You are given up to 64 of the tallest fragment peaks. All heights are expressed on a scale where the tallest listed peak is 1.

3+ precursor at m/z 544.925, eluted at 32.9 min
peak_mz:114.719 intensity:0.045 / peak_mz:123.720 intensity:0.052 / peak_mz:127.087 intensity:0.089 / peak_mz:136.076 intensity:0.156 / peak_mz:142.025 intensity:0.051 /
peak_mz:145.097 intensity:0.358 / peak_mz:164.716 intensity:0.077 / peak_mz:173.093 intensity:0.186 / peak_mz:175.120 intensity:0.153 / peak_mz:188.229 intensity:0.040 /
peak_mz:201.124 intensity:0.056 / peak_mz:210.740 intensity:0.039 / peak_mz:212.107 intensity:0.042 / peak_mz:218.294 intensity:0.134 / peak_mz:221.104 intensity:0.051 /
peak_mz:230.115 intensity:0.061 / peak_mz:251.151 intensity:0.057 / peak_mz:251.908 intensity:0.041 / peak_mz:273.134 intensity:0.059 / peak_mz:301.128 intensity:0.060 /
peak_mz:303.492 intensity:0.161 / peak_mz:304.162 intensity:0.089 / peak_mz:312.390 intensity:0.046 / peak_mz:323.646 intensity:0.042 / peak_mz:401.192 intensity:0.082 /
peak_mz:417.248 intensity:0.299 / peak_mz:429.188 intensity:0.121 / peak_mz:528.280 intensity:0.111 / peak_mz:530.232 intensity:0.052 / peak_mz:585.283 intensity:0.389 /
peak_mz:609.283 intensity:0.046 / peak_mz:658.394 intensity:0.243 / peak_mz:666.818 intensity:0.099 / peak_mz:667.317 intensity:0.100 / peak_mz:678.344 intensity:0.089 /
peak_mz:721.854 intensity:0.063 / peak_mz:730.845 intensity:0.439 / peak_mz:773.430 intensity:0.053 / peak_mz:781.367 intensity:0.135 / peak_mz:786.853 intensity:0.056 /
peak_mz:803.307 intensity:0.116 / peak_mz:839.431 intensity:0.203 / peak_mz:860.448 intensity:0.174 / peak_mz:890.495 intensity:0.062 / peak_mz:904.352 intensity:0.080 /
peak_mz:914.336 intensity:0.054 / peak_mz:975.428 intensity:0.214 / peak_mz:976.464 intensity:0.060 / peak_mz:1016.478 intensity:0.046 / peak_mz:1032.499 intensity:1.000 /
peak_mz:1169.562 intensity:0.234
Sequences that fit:
- ATGAYHGDSDLQLER (prob. 0.99)
Formula: C68H105N21O26
Calculated monoisotopic mass: 1631.7540 Da
Intensity explained: 66%
Specificity: one end was not made by the enzyme
Residues the ladder does not order: G7-D8, L11-Q12
Annotated peaks:
| m/z | ion |
|---|---|
| 1032.499 | y9 |
| 730.845 | y13^2 |
| 585.283 | y10^2 |
| 145.097 | a2 |
| 417.248 | y3 |
| 658.394 | y5 |
| 1169.562 | y10 |
| 173.093 | b2 |
| 860.448 | y7 |
| 136.076 | immonium Y |
| 175.120 | y1 |
| 781.367 | y14^2 |
| 429.188 | internal-GAYH |
| 528.280 | y4-NH3 |
| 667.317 | y11^2 M+1 |
| 666.818 | y11^2 |
| 304.162 | y2 |
| 230.115 | b3 |
| 773.430 | y6 |
| 212.107 | b3-H2O |

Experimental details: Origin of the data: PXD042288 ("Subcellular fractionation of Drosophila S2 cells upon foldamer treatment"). Biological source: Drosophila melanogaster. Enzyme: trypsin. The measurements used Q Exactive HF as the mass spectrometer and HCD for fragmentation.